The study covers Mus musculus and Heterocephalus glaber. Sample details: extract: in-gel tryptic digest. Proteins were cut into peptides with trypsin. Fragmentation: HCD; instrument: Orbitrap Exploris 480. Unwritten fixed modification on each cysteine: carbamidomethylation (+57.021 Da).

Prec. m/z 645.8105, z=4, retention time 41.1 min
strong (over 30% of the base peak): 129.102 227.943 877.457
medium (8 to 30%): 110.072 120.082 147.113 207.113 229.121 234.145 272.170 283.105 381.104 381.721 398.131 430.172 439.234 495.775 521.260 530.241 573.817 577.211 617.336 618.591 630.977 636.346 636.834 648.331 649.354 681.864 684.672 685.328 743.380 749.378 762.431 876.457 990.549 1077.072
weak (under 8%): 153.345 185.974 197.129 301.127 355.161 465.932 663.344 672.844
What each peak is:
| m/z | ion |
|---|---|
| 110.072 | immonium H |
| 129.102 | y1-18 |
| 147.113 | y1 |
| 229.121 | internal DL |
| 234.145 | y2 |
| 283.105 | b3-18 |
| 381.721 | y7^2+ |
| 398.131 | b4-18 |
| 430.172 | internal YHE |
| 439.234 | y8^2+ |
| 495.775 | y9^2+ |
| 521.260 | y5 |
| 573.817 | y11^2+ |
| 577.211 | internal YHEM[Oxidation] |
| 617.336 | y12^2+ |
| 649.354 | y6 |
| 672.844 | y13-18^2+ |
| 681.864 | y13^2+ |
| 684.672 | y18^3+ |
| 762.431 | y7 |
| 876.457 | y16^2+ |
| 877.457 | y8 |
| 990.549 | y9 |
Top candidate: EGNDLYHEM[Oxidation]IESGVIN[Deamidated]LKDATSK (0.95)
Chemical formula: C109H174N28O42S
Neutral mass: 2579.213 Da
Order taken from the database: E1-L5, Y6-H7, E8-I10, G13-V14, D19-T21